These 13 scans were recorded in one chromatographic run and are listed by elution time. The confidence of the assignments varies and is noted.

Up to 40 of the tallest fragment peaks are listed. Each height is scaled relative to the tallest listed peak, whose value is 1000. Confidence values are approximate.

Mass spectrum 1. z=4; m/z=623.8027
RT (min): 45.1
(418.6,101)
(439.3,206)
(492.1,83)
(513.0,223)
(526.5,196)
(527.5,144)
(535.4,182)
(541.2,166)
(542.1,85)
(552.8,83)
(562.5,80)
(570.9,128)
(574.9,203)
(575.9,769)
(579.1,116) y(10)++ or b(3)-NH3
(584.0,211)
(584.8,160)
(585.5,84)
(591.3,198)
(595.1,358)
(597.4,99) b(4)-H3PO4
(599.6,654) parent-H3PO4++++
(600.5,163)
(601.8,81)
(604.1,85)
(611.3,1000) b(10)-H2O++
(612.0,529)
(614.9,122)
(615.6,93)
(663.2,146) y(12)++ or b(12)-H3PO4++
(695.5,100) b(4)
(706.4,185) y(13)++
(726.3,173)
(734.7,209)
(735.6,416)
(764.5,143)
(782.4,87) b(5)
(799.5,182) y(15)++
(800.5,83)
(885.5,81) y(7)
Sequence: [TMT6plex]-AQS[Phospho]VSLEGSAPSPSPTHTHHR
Probability correct: 60%
Competing matches: [TMT6plex]-AQSVS[Phospho]LEGSAPSPSPTHTHHR 40%
Same sequence; the site is what is uncertain.
Protein match: RAS guanyl-releasing protein 2 (Rasgrp2, Q9QUG9)
Taxon: Mus musculus

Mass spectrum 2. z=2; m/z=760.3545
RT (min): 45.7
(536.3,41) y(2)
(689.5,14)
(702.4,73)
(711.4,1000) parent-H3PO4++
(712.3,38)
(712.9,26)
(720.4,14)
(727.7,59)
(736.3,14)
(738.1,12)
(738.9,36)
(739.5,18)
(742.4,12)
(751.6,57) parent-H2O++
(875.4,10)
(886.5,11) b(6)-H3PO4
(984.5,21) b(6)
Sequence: [TMT6plex]-S[Phospho]FTHSDC[Carbamidomethyl]K[TMT6plex]
Probability correct: 45%
Competing matches: [TMT6plex]-SFTHS[Phospho]DC[Carbamidomethyl]K[TMT6plex] 25%; [TMT6plex]-SFT[Phospho]HSDC[Carbamidomethyl]K[TMT6plex] 20%
Same sequence; the site is what is uncertain.
Protein match: Glutamate receptor ionotropic, NMDA 2B (Grin2b, Q01097)
Taxon: Mus musculus

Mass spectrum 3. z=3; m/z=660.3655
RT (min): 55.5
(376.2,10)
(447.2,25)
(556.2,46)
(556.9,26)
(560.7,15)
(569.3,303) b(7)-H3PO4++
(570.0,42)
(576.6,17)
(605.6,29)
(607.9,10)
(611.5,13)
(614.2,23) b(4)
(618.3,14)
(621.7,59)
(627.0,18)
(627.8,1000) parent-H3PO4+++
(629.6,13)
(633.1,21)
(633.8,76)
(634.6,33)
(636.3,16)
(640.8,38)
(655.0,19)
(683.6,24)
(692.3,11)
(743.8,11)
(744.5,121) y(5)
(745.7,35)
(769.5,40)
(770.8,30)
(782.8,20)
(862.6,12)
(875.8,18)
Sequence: [TMT6plex]-SPAEPK[TMT6plex]S[Phospho]PAEAK[TMT6plex]
Probability correct: 98%
Competing matches: none
Intensity explained: 66%
Protein match: Neurofilament heavy polypeptide (Nefh, P19246)
Taxon: Mus musculus

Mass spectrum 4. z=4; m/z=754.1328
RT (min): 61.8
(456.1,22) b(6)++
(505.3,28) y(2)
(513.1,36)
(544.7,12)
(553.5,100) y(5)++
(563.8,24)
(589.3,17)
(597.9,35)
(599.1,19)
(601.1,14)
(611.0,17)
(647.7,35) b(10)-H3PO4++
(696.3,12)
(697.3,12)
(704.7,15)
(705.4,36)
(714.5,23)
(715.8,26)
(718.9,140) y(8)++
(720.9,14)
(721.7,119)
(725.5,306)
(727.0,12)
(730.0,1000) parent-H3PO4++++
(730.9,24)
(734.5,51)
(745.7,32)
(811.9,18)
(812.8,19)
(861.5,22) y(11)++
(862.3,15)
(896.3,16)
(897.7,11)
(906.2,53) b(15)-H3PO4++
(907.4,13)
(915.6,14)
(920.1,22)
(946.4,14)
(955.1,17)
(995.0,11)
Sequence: [TMT6plex]-RPEAVQNTS[Phospho]VDASEDQK[TMT6plex]DEK[TMT6plex]
Probability correct: 75%
Competing matches: [TMT6plex]-RPEAVQNT[Phospho]SVDASEDQK[TMT6plex]DEK[TMT6plex] 25%
Same sequence; the site is what is uncertain.

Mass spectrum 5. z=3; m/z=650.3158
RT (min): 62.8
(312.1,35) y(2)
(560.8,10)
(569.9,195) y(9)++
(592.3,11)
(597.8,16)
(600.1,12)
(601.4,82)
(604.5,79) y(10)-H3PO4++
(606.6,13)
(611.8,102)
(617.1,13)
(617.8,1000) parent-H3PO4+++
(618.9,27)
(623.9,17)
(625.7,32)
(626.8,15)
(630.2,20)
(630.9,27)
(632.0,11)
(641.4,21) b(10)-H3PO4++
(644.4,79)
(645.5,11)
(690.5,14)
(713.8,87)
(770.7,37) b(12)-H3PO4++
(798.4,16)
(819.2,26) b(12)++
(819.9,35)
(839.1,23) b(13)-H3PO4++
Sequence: [TMT6plex]-SVLDS[Phospho]PSRLDEEHR
Probability correct: 75%
Competing matches: [TMT6plex]-SVLDSPS[Phospho]RLDEEHR 15%
Same sequence; the site is what is uncertain.
Protein match: Dystrobrevin (Dtnb, G3UXK0)
Taxon: Mus musculus

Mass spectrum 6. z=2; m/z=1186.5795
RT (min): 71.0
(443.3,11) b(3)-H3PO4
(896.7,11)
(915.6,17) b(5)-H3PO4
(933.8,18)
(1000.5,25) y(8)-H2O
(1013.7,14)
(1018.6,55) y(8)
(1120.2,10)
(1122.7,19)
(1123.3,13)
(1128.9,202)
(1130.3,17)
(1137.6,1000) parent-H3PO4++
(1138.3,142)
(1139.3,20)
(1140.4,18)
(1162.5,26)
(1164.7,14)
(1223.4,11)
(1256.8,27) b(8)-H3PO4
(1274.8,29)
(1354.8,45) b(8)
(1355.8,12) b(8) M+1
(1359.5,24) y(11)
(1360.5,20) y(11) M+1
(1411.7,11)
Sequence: [TMT6plex]-GS[Phospho]SK[TMT6plex]DLLDNQSQEEQR
Probability correct: 45%
Competing matches: [TMT6plex]-GSS[Phospho]K[TMT6plex]DLLDNQSQEEQR 15%
Same sequence; the site is what is uncertain.

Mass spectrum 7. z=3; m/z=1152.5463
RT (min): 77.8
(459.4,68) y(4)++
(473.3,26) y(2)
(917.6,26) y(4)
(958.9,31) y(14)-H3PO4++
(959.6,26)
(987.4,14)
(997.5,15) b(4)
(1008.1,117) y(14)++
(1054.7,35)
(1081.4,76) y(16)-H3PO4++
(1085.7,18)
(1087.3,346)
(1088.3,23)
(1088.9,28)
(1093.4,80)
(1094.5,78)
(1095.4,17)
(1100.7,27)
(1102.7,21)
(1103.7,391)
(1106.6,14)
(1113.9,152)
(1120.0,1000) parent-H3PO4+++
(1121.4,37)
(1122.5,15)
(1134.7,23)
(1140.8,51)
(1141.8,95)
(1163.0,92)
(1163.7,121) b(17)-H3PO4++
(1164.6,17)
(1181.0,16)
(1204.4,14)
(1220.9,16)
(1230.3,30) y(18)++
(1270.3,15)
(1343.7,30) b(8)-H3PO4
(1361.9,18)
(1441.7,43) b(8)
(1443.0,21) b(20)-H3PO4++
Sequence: [TMT6plex]-QK[TMT6plex]S[Phospho]DAEEDGVTGS[Phospho]QDEEDSK[TMT6plex]PK[TMT6plex]
Probability correct: 55%
Competing matches: [TMT6plex]-QK[TMT6plex]S[Phospho]DAEEDGVT[Phospho]GSQDEEDSK[TMT6plex]PK[TMT6plex] 25%
Same sequence; the site is what is uncertain.

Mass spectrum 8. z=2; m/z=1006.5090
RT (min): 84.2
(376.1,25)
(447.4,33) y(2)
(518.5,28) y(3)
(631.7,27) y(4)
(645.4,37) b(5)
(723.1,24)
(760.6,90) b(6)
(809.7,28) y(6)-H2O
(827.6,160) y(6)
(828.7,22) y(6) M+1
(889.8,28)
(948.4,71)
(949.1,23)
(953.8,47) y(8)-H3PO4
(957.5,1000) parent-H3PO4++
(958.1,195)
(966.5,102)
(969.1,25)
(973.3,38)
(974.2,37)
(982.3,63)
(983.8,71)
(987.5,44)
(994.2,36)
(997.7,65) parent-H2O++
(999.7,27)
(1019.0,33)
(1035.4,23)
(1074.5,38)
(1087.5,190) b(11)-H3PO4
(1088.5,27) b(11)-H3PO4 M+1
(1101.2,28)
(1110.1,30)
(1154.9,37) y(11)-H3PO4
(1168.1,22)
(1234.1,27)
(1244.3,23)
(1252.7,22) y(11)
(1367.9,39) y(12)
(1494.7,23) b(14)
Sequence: [TMT6plex]-GATADDSGGGS[Phospho]PVLAAK[TMT6plex]
Probability correct: 98%
Competing matches: none
Intensity explained: 64%
Protein match: Formin-2 (Fmn2, Q9JL04)
Taxon: Mus musculus

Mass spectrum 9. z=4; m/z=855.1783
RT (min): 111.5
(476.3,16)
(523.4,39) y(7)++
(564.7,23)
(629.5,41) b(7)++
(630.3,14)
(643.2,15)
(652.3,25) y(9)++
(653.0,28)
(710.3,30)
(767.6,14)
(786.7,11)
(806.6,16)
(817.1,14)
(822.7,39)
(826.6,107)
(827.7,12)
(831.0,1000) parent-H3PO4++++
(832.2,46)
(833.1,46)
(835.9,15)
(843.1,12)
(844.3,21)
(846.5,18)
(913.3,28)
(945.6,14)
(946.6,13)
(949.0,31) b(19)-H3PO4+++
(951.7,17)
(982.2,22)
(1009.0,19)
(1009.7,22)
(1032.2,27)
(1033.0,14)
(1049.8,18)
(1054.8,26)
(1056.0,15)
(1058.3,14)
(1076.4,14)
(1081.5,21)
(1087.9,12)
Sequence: [TMT6plex]-LLK[TMT6plex]EGEEPTVYS[Phospho]DDEEPK[TMT6plex]DETAR
Probability correct: 70%
Competing matches: [TMT6plex]-LLK[TMT6plex]EGEEPT[Phospho]VYSDDEEPK[TMT6plex]DETAR 20%; [TMT6plex]-LLK[TMT6plex]EGEEPTVY[Phospho]SDDEEPK[TMT6plex]DETAR 10%
Same sequence; the site is what is uncertain.
Protein match: Membrane-associated progesterone receptor component 1 (Pgrmc1, O55022)
Taxon: Mus musculus

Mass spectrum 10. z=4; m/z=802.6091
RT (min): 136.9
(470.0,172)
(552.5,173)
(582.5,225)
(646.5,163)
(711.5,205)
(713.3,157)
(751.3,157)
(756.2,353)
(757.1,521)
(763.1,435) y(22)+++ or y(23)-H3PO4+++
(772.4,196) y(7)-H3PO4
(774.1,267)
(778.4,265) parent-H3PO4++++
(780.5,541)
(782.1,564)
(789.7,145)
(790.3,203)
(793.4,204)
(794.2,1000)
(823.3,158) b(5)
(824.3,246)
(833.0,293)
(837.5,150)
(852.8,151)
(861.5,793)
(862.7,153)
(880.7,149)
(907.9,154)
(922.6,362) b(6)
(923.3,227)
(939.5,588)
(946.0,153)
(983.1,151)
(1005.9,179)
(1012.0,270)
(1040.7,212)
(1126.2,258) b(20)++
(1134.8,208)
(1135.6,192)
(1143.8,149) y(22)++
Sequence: [TMT6plex]-YSDVEVPASVTGHSFASDGDSGTC[Carbamidomethyl]S[Phospho]PLR
Probability correct: 45%
Competing matches: [TMT6plex]-YSDVEVPASVTGHSFASDGDS[Phospho]GTC[Carbamidomethyl]SPLR 5%
Same sequence; the site is what is uncertain.

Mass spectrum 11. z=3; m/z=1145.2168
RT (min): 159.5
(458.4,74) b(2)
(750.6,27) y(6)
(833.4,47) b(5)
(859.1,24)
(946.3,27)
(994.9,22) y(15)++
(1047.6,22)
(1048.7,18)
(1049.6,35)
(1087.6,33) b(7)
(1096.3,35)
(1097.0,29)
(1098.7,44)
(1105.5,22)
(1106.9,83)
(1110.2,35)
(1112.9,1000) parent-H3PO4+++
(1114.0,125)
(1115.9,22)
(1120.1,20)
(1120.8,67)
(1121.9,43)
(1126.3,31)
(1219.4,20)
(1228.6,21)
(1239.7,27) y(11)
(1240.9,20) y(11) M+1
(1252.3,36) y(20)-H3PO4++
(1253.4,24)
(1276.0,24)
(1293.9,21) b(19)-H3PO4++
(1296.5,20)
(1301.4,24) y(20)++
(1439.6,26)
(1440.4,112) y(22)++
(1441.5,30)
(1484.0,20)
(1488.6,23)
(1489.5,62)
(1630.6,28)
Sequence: [TMT6plex]-LDPYDSS[Phospho]EDDK[TMT6plex]EYVGFATLPNQVHR
Probability correct: 45%
Competing matches: [TMT6plex]-LDPYDS[Phospho]SEDDK[TMT6plex]EYVGFATLPNQVHR 40%
Same sequence; the site is what is uncertain.
Protein match: Septin-4 (Septin4, P28661)
Taxon: Mus musculus

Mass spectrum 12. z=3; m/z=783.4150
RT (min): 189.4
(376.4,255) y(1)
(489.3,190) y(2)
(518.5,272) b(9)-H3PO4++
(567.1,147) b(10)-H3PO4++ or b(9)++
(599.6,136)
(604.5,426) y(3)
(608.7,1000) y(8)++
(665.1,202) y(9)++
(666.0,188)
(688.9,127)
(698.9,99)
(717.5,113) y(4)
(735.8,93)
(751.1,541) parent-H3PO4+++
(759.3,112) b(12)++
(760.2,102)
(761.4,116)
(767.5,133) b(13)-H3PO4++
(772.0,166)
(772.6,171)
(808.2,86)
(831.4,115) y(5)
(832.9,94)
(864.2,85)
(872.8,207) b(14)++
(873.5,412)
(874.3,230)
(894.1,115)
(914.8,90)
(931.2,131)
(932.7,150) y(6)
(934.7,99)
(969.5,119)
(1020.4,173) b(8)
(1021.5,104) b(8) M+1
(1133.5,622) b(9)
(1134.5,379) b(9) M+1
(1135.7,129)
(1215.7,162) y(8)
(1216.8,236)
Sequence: [TMT6plex]-GPAST[Phospho]PAELPWTNIDLK[TMT6plex]
Probability correct: 60%
Competing matches: [TMT6plex]-GPAS[Phospho]TPAELPWTNIDLK[TMT6plex] 40%
Same sequence; the site is what is uncertain.
Protein match: Tectonin beta-propeller repeat-containing protein 1 (Tecpr1, Q80VP0)
Taxon: Mus musculus

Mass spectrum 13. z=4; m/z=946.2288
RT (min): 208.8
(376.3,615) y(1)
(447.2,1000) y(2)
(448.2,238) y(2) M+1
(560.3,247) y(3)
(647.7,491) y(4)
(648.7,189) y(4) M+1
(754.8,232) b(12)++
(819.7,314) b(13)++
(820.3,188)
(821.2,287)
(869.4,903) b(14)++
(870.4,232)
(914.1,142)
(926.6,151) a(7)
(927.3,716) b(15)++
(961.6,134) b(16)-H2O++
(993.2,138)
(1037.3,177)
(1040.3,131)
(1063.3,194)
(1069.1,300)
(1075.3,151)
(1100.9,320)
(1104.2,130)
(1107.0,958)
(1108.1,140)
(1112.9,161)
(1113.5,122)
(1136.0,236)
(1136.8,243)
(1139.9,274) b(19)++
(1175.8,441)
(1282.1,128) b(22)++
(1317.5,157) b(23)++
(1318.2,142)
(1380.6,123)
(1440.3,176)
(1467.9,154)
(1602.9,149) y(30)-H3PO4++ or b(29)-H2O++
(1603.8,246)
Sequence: [TMT6plex]-HLSNVSSTGS[Phospho]IDMVDSPQLATLADEVSASLAK[TMT6plex]
Probability correct: 25%
Competing matches: [TMT6plex]-HLSNVSS[Phospho]TGSIDMVDSPQLATLADEVSASLAK[TMT6plex] 15%; [TMT6plex]-HLSNVS[Phospho]STGSIDMVDSPQLATLADEVSASLAK[TMT6plex] 15%; [TMT6plex]-HLS[Phospho]NVSSTGSIDMVDSPQLATLADEVSASLAK[TMT6plex] 15%
Same sequence; the site is what is uncertain.

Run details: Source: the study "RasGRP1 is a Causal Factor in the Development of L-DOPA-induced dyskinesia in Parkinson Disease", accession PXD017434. Material from Mus musculus was analysed. The study asks how striatal RasGRP1 contributes to L-DOPA-induced dyskinesia in a 6-hydroxydopamine lesioned mouse model of Parkinson disease. Striatum from wild type and RasGRP1 knockout mice treated with L-DOPA was analysed by TMT-labelled phosphoproteomics, with both genotypes multiplexed in each plex. The sample: material: striatum; treatment: L-DOPA; extract: phosphopeptide enrichment (Fe-NTA). Digestion was done with trypsin. Fragmentation by CID; spectra measured on Orbitrap Fusion. Fragments were measured at unit resolution, so match them within 0.5 m/z.